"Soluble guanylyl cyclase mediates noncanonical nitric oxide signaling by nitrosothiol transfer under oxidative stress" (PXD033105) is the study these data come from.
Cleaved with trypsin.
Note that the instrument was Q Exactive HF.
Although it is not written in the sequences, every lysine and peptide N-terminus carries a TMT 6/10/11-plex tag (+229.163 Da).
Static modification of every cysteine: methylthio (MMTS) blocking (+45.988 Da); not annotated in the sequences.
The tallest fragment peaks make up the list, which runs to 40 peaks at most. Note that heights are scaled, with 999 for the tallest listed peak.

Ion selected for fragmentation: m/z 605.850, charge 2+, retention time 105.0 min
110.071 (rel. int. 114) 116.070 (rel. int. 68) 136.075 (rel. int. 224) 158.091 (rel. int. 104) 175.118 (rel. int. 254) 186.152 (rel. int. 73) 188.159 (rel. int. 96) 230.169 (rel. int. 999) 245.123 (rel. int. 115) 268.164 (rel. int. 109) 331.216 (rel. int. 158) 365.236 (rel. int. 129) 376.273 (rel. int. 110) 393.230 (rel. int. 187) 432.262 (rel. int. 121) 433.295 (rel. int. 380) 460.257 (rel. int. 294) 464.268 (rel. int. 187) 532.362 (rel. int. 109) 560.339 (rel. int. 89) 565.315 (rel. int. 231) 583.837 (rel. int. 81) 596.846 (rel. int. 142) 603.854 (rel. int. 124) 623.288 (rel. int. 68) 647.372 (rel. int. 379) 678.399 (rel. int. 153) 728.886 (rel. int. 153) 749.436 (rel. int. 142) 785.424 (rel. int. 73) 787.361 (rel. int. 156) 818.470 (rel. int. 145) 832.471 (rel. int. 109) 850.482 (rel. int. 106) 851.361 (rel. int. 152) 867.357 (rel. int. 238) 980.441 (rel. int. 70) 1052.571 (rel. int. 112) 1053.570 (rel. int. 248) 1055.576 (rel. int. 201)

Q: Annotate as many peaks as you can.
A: 175.118 y1, 818.470 y8, 393.230 b1, 464.268 b2, 565.315 b3, 678.399 b4, 749.436 b5, 850.482 b6, 158.091 y1-NH3, 245.123 y2-NH3, 832.471 b6-H2O, 365.236 a1, 596.846 precursor-H2O++, 136.075 immonium Y, 230.169 whole tag

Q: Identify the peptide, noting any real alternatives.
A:
  YATLATVSR: 99%

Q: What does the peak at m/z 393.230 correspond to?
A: m/z 393.230 represents b1, namely the first residue (Y), charge 1+.

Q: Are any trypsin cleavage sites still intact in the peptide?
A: Count: 0.

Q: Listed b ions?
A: b1, b2, b3, b4, b5 and b6.

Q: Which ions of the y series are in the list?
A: y1 and y8.